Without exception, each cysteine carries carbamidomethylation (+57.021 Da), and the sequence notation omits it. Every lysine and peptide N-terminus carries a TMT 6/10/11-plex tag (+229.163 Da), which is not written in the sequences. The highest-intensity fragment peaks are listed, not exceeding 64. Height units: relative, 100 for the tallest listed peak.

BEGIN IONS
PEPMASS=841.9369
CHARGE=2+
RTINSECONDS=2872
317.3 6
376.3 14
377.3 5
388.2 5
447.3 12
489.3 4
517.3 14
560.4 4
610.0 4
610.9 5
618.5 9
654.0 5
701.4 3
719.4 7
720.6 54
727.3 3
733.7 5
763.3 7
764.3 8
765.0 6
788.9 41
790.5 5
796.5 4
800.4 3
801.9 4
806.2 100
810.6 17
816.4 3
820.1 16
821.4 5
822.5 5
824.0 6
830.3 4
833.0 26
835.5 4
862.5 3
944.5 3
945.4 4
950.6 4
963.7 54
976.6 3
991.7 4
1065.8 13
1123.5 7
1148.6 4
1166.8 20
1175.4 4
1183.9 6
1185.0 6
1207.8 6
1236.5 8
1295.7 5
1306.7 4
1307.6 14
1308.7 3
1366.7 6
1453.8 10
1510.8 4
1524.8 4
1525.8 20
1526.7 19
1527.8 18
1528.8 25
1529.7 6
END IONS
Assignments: b1 at 317.3; y1 at 376.3; y1 isotope at 377.3; b2 at 388.2; y2 at 447.3; a3 at 489.3; b3 at 517.3; y3 at 560.4; b4 at 618.5; b5-H2O at 701.4; b5 at 719.4; y4 at 720.6; precursor-H2O++ at 833.0; y5 at 835.5; b7-H2O at 945.4; b8 at 1123.5; y8-H2O at 1148.6; b9 at 1236.5; y9 at 1295.7; b10 at 1307.6; b10 isotope at 1308.7; y10 at 1366.7
Possible peptides:
* SAETTEDCIAK | high, 99%
Chemical formula: C64[13C]8H121N15[15N]2O26S; Calculated monoisotopic mass: 1681.8598 Da; Precursor mass error: -0.4 ppm; Intensity explained: 31%; Taxon: Homo sapiens; Observed mass: 1681.859 Da

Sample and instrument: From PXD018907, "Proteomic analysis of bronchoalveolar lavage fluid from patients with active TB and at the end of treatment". Taxonomy: Homo sapiens. The sample: material: bronchoalveolar lavage fluid supernatant; mixed groups: active TB pretreatment and end of treatment in one TMT set; extract: albumin and IgG depleted, C18 StageTip fractionated peptides; fraction: fraction 3. Digestion enzyme: trypsin. Mass spectrometer Orbitrap Fusion Lumos, fragmentation CID. Low-resolution MS/MS; allow 0.5 m/z on fragment masses.